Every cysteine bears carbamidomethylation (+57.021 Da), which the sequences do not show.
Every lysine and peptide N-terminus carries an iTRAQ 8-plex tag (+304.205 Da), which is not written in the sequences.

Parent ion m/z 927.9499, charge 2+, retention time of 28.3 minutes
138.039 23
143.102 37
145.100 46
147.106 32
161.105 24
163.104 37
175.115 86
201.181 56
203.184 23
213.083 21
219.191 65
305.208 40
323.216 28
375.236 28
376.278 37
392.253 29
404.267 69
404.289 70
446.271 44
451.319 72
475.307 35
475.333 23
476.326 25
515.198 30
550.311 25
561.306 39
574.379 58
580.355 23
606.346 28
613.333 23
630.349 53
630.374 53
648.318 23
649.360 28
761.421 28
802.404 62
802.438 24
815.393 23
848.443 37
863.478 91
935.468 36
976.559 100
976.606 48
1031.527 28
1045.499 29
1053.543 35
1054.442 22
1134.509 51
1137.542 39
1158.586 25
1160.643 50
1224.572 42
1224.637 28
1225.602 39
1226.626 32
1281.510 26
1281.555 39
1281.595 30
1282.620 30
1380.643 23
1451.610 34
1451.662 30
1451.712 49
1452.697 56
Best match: VAVFGCDGDQLVDR
Estimated probability: 0.90
Also possible: n/a
Formula: C72[13C]7H127N22[15N]O26S; Precursor error: -21.3 ppm; Matched intensity: 21%; Bonds covered: 6 of 13; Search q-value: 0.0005; Observed mass: 1853.885 Da
Assigned peaks:
175.115  y1
404.289  b1
574.379  b3
613.333  y5-NH3
630.349  y5
802.404  y7
1053.543  b7
1225.602  b9
1281.555  y11
1380.643  y12
1451.662  y13

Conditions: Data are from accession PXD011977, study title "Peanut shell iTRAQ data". Derived from Arachis hypogaea. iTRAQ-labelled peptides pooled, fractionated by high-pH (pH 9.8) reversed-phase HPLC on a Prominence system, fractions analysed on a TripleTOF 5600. Recorded for this sample: run type: fraction series; material: shell; extract: high-pH reversed-phase peptide fraction; itraq channels: mixed treatment conditions. Protease used: trypsin. Acquired on TripleTOF 5600.